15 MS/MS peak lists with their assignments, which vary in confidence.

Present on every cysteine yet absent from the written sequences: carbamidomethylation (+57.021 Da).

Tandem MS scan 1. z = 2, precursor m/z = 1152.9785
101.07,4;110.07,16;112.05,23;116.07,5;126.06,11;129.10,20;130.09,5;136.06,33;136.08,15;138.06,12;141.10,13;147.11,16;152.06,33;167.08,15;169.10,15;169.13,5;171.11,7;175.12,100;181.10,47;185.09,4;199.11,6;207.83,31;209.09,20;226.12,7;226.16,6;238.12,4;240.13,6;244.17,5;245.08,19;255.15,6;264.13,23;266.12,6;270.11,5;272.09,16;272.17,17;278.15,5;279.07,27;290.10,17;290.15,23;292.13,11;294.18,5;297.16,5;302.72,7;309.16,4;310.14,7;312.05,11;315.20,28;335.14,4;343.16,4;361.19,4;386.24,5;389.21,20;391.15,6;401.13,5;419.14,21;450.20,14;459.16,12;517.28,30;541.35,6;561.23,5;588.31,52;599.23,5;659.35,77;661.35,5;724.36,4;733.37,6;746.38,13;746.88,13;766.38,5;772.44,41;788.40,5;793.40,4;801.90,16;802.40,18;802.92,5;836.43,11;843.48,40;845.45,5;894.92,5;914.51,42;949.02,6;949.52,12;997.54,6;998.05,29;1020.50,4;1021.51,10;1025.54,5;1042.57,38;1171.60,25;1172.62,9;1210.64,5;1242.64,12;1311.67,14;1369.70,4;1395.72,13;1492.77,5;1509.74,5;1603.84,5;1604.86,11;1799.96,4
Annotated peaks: -
Rank 1: unassigned
Neutral mass: 2303.942 Da

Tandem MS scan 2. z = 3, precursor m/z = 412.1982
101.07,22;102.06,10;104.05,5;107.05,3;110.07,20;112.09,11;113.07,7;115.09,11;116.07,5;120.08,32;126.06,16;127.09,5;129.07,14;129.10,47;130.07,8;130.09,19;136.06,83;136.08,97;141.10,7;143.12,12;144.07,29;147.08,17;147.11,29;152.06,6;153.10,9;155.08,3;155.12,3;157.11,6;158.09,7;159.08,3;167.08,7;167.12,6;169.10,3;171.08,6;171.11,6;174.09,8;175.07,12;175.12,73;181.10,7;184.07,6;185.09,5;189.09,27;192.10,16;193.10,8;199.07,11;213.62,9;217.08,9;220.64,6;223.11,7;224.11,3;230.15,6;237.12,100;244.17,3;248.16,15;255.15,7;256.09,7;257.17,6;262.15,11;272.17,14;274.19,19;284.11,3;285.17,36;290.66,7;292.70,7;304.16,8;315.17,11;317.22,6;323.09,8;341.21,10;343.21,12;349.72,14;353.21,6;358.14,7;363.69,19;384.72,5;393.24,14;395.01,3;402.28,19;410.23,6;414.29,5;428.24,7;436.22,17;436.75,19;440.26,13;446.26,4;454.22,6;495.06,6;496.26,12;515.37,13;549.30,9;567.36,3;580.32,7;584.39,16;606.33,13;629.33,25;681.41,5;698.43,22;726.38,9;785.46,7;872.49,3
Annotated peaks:
237.12 a2
136.08 imm Y
175.12 y1
698.43 y6-H3PO4
274.19 y2
402.28 y3
436.75 y8-H3PO4++
584.39 y5-H3PO4
393.24 y7-H3PO4++
349.72 y6-H3PO4++
515.37 y4
112.09 imm R-NH3
292.70 y5-H3PO4++
158.09 y1-NH3
785.46 y7-H3PO4
157.11 y1-H2O
872.49 y8-H3PO4
Rank 1: TYSSNS(ph)IKVR
Probability: 99%
Formula: C49H84N15O20P; Neutral mass: 1233.573 Da

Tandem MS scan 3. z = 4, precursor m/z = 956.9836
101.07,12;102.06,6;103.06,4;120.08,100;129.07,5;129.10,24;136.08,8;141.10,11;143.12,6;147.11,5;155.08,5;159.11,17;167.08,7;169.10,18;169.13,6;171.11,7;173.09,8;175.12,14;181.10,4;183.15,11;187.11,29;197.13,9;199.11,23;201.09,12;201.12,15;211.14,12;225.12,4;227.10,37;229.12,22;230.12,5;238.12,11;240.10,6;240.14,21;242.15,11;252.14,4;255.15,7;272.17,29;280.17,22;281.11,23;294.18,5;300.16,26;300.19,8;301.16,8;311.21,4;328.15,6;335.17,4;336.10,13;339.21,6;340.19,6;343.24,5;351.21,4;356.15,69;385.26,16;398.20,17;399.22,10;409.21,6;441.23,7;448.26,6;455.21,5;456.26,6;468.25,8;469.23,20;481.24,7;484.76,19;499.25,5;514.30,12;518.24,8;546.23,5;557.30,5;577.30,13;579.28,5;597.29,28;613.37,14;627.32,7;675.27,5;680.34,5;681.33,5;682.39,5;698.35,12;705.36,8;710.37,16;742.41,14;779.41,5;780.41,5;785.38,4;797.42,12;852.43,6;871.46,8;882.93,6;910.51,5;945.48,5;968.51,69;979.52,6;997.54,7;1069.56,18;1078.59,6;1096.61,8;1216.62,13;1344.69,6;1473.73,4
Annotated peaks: -
Rank 1: unassigned
Neutral mass: 3823.905 Da

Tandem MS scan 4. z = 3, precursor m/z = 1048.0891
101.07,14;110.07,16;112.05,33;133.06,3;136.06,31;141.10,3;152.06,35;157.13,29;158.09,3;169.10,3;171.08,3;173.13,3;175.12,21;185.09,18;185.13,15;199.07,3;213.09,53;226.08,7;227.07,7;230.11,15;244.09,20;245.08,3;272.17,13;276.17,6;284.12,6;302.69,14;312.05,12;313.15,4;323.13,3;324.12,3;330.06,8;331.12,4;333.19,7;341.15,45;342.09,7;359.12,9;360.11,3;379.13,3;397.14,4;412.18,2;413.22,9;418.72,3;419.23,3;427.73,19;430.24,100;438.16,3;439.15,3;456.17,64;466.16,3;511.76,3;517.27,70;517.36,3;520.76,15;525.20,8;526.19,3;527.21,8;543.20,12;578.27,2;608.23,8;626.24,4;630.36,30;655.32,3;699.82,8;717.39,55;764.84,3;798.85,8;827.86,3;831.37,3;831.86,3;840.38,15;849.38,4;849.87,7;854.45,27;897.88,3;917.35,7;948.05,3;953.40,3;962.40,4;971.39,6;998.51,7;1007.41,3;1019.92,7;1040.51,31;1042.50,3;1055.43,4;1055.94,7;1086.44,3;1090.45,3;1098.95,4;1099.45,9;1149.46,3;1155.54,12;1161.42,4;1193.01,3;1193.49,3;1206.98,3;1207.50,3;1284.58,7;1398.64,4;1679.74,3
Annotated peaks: -
Rank 1: no confident match
Neutral mass: 3141.245 Da

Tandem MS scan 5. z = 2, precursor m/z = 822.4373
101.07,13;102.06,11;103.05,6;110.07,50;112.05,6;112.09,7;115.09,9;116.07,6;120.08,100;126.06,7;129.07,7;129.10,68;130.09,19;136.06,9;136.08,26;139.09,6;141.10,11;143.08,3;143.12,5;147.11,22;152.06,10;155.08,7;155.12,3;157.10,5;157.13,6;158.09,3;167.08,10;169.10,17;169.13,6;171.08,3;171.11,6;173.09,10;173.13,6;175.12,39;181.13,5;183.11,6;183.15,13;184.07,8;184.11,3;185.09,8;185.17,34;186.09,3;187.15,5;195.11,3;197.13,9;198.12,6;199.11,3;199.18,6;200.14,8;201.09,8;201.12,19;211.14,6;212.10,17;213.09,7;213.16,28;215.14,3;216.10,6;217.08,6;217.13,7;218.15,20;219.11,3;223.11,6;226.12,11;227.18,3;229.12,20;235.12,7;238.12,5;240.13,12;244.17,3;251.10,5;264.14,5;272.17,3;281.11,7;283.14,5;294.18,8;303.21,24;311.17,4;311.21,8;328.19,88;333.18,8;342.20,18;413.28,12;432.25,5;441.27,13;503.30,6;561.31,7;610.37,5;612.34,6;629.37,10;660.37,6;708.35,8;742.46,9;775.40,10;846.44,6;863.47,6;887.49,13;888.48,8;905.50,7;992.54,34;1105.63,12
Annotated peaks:
328.19 b3
129.10 y1-H2O
992.54 y9-H3PO4
185.17 a2
213.16 b2
136.08 imm Y
147.11 y1
218.15 y2
130.09 y1-NH3
201.12 y2-NH3
342.20 internal-LDL
441.27 b4
413.28 a4
1105.63 y10-H3PO4
629.37 y6-H3PO4
200.14 y2-H2O
333.18 y3
905.50 y8-H3PO4
432.25 y4
Rank 1: VLDLISYIS(ph)KVDAK
Probability: 95%
Formula: C72H123N16O25P; Neutral mass: 1642.860 Da

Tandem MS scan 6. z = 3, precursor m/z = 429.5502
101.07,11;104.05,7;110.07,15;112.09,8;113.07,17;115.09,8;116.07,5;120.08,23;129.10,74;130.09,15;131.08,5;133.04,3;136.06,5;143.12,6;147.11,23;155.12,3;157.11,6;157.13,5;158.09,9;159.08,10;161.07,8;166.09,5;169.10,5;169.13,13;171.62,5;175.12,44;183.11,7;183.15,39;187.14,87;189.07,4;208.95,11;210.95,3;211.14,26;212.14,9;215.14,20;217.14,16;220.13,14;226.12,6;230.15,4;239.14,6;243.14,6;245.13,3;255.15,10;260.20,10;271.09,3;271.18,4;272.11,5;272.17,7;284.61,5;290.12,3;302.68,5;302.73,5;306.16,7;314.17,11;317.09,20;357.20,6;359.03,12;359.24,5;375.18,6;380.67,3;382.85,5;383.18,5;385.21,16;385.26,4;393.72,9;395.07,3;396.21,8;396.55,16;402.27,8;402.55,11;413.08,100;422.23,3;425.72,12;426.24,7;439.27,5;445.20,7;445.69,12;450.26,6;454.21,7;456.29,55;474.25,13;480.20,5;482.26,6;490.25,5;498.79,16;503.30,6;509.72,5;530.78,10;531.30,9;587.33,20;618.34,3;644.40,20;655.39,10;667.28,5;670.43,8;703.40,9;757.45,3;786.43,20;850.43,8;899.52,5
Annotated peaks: -
Rank 1: unknown
Neutral mass: 1285.629 Da

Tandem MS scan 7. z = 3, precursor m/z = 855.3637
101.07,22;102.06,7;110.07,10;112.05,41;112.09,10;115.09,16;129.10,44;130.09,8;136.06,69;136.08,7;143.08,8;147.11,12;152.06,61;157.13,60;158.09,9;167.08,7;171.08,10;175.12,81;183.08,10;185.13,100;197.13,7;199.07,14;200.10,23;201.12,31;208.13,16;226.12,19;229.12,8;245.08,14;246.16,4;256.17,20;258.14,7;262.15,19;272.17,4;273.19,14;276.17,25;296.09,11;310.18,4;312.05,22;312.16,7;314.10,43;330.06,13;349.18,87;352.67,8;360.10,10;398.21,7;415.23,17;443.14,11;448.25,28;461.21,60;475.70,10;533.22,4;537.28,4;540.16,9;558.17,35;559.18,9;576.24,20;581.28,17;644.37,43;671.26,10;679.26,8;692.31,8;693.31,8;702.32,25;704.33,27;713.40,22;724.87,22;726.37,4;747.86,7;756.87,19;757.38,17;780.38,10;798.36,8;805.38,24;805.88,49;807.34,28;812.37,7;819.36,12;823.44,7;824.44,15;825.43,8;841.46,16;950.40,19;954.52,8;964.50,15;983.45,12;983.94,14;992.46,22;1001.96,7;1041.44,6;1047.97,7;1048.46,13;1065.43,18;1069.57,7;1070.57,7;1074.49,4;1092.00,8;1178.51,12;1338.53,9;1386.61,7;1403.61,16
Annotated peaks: -
Rank 1: no confident match
Neutral mass: 2563.069 Da

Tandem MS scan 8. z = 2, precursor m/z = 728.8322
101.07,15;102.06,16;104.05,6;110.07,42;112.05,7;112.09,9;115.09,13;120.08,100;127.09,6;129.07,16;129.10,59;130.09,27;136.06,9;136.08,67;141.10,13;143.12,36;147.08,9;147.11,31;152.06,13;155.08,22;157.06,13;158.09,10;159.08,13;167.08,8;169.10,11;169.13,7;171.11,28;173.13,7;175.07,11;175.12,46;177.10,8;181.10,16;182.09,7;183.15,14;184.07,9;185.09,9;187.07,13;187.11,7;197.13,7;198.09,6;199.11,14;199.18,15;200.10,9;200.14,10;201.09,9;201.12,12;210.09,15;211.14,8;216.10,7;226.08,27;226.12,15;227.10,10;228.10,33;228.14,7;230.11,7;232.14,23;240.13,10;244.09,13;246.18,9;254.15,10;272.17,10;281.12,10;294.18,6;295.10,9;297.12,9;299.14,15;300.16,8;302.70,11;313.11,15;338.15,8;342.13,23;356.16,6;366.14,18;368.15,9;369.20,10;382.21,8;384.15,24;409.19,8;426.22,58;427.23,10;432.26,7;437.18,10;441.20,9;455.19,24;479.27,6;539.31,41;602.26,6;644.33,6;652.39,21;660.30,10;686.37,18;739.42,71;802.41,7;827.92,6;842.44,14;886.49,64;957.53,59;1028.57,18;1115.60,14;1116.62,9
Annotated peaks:
120.08 imm F
739.42 y7
886.49 y8
957.53 y9
426.22 y4
175.12 y1
110.07 imm H
539.31 y5
232.14 y2
652.39 y6
1028.57 y10
1115.60 y11
244.09 b3-H3PO4
157.06 b2-H2O
175.07 b2
369.20 y3
427.23 y4 iso1
158.09 y1-NH3
112.09 imm R-NH3
147.08 a2
1116.62 y11 iso1
230.11 internal-SAA
479.27 y9++
Rank 1: SSS(ph)SAAFSLLGHGR
Probability: 55%
Alternatives: S(ph)SSSAAFSLLGHGR (20%); SS(ph)SSAAFSLLGHGR (15%)
The site of the modification is ambiguous.
Neutral mass: 1455.650 Da

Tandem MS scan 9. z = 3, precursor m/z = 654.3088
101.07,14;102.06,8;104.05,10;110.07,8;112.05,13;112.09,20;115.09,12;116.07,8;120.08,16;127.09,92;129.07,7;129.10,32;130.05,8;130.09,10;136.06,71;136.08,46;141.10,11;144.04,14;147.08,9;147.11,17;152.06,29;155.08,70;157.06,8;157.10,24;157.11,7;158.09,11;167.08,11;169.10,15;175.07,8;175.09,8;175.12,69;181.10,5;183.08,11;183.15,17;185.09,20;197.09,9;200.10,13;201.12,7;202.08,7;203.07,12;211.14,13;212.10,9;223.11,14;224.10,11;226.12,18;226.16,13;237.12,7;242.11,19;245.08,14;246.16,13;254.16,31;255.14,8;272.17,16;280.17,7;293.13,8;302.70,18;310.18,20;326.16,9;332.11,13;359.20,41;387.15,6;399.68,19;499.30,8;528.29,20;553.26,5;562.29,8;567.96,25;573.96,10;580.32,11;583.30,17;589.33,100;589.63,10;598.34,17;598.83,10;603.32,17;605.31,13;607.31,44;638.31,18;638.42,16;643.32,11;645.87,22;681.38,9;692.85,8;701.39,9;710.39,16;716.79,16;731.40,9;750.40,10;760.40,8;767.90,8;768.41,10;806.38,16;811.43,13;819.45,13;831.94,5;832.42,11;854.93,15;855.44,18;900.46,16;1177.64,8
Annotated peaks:
589.33 y12-H3PO4++
127.09 a2
155.08 b2
175.12 y1
359.20 y3
645.87 y13-H3PO4++
112.09 imm R-NH3
242.11 b3
226.12 internal-PAG
638.31 y12++
855.44 y17-H3PO4++ iso1
710.39 y14-H3PO4++
854.93 y17-H3PO4++
332.11 internal-SDE
224.10 b3-H2O
158.09 y1-NH3
768.41 y7-H3PO4
681.38 y6-H3PO4
1177.64 y12-H3PO4
767.90 y15-H3PO4++
102.06 imm E
157.11 y1-H2O
387.15 internal-PSSD
Rank 1: GPSSDELPAGLASPRS(ph)PSR
Probability: 90%
Alternatives: GPSSDELPAGLAS(ph)PRSPSR (10%)
The site of the modification is ambiguous.
Formula: C78H130N25O32P; Neutral mass: 1959.905 Da

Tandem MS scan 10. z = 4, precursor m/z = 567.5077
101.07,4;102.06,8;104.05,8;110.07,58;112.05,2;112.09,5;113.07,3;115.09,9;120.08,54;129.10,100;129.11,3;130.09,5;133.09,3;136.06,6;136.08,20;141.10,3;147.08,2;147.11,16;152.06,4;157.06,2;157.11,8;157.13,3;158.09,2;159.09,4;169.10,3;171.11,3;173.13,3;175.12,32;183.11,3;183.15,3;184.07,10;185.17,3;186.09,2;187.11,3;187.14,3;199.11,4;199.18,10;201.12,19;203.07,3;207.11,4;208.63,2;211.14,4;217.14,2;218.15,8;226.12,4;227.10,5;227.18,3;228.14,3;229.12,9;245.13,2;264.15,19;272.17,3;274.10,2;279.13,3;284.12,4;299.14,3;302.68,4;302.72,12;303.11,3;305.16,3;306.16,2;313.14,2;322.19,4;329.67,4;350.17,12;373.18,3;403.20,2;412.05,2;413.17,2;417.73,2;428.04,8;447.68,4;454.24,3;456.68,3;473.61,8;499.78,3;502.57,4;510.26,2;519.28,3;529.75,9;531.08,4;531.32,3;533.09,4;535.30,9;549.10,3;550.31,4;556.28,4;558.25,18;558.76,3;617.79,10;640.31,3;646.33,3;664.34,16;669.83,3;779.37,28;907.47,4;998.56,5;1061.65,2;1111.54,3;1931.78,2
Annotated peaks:
120.08 imm F
175.12 y1
779.37 y6
264.15 b4-H3PO4++
558.25 b10-H3PO4++
664.34 y5
529.75 b9-H3PO4++
535.30 y4
157.11 b2++
104.05 imm M
102.06 imm E
112.09 imm R-NH3
556.28 y9++
284.12 internal-PEG
329.67 b5-H3PO4++
322.19 y2
907.47 y7
129.11 a1
454.24 y7++
305.16 y2-NH3
456.68 b7-H2O++
558.76 b10-H3PO4++ iso1
646.33 y5-H2O
1111.54 y9
373.18 b6-H3PO4++
158.09 y1-NH3
413.17 b6-H2O++
313.14 b4++
Rank 1: RRMT(ph)MSSPEGFKDENVFR
Probability: 95%
Formula: C92H148N29O32PS2; Neutral mass: 2266.002 Da

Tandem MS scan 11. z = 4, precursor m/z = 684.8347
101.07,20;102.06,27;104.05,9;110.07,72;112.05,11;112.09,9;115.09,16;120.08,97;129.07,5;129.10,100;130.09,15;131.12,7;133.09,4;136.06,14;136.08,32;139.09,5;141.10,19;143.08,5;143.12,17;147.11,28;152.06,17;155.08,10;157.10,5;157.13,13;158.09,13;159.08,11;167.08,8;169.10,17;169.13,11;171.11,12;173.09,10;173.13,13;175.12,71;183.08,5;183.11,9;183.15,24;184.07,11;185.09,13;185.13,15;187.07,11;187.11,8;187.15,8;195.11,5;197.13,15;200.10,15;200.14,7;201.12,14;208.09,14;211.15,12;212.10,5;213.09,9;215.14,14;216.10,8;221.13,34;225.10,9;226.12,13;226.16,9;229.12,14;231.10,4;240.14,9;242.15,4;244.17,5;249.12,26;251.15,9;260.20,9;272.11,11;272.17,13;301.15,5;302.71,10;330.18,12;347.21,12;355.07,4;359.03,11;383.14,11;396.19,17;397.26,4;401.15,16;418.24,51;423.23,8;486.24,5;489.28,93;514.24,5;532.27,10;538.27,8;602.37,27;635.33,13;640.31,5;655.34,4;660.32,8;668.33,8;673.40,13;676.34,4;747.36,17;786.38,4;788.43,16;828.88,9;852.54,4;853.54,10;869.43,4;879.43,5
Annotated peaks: -
Rank 1: none found
Neutral mass: 2735.310 Da

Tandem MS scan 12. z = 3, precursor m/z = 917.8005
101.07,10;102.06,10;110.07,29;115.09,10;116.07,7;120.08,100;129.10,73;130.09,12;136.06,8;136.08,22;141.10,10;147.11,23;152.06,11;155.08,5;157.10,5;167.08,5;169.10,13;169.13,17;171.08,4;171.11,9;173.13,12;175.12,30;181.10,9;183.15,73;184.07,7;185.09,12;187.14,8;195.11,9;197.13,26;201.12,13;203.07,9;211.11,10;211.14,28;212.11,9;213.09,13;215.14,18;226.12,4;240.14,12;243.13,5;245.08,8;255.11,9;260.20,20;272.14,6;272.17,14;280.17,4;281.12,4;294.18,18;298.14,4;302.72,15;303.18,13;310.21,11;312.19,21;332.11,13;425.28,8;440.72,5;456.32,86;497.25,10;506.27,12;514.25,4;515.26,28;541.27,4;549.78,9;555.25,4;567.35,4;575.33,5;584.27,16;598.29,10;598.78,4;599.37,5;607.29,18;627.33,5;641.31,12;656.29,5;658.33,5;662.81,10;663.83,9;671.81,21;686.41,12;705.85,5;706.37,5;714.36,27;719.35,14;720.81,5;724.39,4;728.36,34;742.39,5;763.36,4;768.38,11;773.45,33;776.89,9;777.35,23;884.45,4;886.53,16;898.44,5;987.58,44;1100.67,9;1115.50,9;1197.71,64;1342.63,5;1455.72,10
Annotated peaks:
456.32 y4
129.10 y1-H2O
1197.71 y11
987.58 y9
728.36 b13-H3PO4++
773.45 y7
515.26 b4
147.11 y1
777.35 b13++
671.81 b12-H3PO4++
312.19 internal-PIT
260.20 y2
294.18 internal-PIT-H2O
607.29 b11-H3PO4++
584.27 b5-H3PO4
886.53 y8
332.11 internal-SDE
506.27 b9-H3PO4++
130.09 y1-NH3
686.41 y6
641.31 b6-H3PO4
310.21 internal-PVI
1455.72 b13-H3PO4
102.06 imm E
497.25 b4-H2O
776.89 b14-H3PO4++
255.11 b2-NH3
549.78 b10-H3PO4++
1100.67 y10
425.28 internal-LPIT
272.14 b2
656.29 b11++
599.37 y11++
898.44 b8-H3PO4
720.81 b12++
1342.63 b12-H3PO4
555.25 b9++
598.78 b10++
567.35 y5-H2O
Rank 1: DRKDS(ph)GKELSDELPITLSTEPVIK via the M+1 peak
Probability: 98%
Formula: C115H197N30O45P; Neutral mass: 2750.380 Da (M+1 peak)

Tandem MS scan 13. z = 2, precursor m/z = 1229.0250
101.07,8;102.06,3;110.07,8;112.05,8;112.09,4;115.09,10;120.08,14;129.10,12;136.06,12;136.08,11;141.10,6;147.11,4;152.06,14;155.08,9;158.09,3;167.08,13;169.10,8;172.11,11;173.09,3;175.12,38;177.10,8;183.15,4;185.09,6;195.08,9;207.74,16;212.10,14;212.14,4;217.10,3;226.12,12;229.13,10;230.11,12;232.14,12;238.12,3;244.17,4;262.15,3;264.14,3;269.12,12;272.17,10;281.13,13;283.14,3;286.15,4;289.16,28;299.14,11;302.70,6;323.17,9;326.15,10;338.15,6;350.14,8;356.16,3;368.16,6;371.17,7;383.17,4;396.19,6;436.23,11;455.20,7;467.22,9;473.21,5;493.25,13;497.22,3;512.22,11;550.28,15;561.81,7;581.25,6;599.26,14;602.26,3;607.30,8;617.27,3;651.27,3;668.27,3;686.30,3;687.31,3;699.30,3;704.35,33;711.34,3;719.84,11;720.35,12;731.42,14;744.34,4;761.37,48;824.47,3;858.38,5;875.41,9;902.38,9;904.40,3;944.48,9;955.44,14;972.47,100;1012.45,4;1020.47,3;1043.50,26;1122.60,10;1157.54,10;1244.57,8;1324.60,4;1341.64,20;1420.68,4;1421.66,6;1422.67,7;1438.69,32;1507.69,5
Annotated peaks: -
Rank 1: no confident match
Neutral mass: 2456.035 Da

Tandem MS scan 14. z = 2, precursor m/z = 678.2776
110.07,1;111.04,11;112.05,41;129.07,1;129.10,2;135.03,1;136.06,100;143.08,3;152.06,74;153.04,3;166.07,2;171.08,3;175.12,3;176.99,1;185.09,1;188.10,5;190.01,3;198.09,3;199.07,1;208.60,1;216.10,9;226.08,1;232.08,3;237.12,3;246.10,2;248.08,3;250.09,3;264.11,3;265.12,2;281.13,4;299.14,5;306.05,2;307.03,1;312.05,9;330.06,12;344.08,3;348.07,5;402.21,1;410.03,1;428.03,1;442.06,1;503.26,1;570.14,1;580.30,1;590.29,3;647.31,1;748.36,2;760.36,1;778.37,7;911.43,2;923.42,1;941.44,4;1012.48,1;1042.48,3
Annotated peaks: -
Rank 1: no peptide assigned
Neutral mass: 1354.541 Da

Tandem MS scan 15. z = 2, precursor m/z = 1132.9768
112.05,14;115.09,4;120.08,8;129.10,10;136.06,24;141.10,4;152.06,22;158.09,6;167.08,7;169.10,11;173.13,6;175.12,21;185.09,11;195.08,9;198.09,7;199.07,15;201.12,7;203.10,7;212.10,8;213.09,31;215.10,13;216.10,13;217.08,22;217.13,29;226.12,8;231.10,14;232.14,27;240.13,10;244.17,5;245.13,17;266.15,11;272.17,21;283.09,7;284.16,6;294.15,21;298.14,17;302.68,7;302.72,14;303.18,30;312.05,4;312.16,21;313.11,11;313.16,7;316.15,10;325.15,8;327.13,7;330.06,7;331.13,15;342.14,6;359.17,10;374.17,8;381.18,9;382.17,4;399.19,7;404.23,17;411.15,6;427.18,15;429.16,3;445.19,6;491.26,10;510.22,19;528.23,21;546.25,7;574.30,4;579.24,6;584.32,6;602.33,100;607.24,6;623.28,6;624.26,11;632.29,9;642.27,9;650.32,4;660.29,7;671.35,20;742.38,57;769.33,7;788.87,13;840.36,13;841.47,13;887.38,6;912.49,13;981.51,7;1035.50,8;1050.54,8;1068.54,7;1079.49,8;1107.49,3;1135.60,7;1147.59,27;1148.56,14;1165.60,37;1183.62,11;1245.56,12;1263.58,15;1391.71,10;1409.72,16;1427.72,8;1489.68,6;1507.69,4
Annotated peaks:
602.33 y6
742.38 y8-H3PO4
213.09 b2-H2O
303.18 y3
217.13 internal-PF-CO
232.14 y2
217.08 internal-DT
312.16 b3-H2O
528.23 b5-H2O
175.12 y1
671.35 y7-H3PO4
298.14 internal-TVD-H2O
245.13 internal-PF
404.23 y4
1263.58 y13-H3PO4
427.18 b4-H2O
199.07 internal-DT-H2O
331.13 internal-DTN
231.10 b2
216.10 internal-TN
215.10 internal-VD
912.49 y10-H3PO4
840.36 y8
313.11 internal-DTN-H2O
185.09 internal-PS
316.15 internal-TVD
359.17 internal-NPF
642.27 b6-H2O
632.29 y13-H3PO4++
1079.49 y11-H3PO4
212.10 internal-NP
120.08 imm F
203.10 a2
769.33 y7
201.12 internal-TV
660.29 b6
198.09 internal-TN-H2O
313.16 internal-TNP
167.08 internal-PS-H2O
546.25 b5
173.13 internal-TV-CO
158.09 y1-NH3
445.19 b4
584.32 y6-H2O
887.38 b8-NH3
1507.69 y15-H3PO4
Rank 1: ETVDTNPFPSS(ph)AVAS(ph)PTTAGR
Probability: 90%
Alternatives: ETVDTNPFPS(ph)SAVAS(ph)PTTAGR (10%)
The site of the modification is ambiguous.
Formula: C89H143N25O40P2; Neutral mass: 2263.939 Da

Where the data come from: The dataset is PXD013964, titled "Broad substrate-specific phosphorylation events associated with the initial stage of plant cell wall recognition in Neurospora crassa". The sample was prepared from Neurospora crassa. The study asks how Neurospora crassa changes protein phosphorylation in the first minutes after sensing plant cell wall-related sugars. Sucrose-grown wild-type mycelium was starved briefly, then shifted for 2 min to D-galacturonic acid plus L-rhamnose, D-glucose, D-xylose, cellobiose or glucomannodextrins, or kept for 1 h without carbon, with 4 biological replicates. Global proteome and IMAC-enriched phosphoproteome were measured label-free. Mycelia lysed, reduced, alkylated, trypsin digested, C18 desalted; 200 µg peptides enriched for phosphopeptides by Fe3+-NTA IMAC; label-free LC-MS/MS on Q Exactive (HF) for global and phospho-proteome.